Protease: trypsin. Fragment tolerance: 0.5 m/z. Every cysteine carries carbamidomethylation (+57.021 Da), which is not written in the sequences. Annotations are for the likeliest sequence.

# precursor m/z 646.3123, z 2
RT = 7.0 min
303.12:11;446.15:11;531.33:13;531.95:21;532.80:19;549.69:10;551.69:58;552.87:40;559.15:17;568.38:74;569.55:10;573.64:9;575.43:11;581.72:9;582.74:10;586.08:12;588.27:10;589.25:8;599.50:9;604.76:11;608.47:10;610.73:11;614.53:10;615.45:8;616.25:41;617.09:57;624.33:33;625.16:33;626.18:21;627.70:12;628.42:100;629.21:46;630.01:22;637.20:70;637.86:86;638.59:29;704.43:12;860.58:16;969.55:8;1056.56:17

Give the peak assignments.
637.20 -> p-H2O²⁺; 860.58 -> b7; 704.43 -> b6; 575.43 -> b5; 303.12 -> y2; 446.15 -> b4; 588.27 -> y4

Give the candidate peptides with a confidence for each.
GMTREEREQR
Estimated confidence: high, 99%

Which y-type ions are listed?
y2 and y4.

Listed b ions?
b4, b5, b6 and b7.

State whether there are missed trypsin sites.
2 skipped, after R4 and R7.

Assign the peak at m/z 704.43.
m/z 704.43, ion b6, the first 6 residues (GMTREE), charge 1+.